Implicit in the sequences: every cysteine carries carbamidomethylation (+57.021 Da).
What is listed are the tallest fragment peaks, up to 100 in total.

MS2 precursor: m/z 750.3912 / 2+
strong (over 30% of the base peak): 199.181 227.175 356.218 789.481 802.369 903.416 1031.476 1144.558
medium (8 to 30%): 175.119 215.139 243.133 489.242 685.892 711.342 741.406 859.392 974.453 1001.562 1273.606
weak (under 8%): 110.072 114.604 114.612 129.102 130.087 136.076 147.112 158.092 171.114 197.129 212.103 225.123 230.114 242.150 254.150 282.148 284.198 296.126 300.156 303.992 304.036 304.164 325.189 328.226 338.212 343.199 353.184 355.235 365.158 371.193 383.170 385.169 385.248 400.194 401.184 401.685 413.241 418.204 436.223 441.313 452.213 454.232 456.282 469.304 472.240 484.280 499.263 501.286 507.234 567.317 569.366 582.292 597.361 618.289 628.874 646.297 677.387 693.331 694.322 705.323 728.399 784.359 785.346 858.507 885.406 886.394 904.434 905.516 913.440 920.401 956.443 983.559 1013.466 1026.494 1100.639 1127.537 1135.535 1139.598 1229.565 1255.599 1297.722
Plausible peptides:
1. LIELGATPSEANER (prob. 0.99)
PTMs: none
Precursor mass error: +3.4 ppm
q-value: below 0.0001
Taxon: Helicobacter cinaedi
Annotated peaks:
  158.092 y1-NH3
  171.114 internal LG
  175.119 y1
  199.181 a2
  212.103 internal GAT-H2O
  215.139 internal IE-CO
  225.123 internal IE-H2O
  227.175 b2
  230.114 internal GAT
  242.150 internal LGA
  243.133 internal IE
  300.156 internal ELG
  304.164 y2
  328.226 a3
  343.199 internal LGAT
  356.218 b3
  371.193 internal ELGA
  385.169 internal PSEA
  400.194 y3-H2O
  401.685 y7 2+
  413.241 internal IELG
  418.204 y3
  452.213 y8 2+
  469.304 b4
  489.242 y4
  507.234 y10-H2O 2+
  569.366 a6
  597.361 b6
  618.289 y5
  705.323 y6
  784.359 y7-H2O
  785.346 y7-NH3
  802.369 y7
  885.406 y8-H2O
  886.394 y8-NH3
  903.416 y8
  956.443 y9-H2O
  974.453 y9
  1013.466 y10-H2O
  1031.476 y10
  1127.537 y11-NH3
  1144.558 y11
  1255.599 y12-H2O
  1273.606 y12

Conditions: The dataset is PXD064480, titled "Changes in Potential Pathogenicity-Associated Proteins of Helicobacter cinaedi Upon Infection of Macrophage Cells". The origin of the sample is Helicobacter cinaedi CCUG 18818 = ATCC BAA-847. Proteins were digested with trypsin. MS instrument: Q Exactive HF.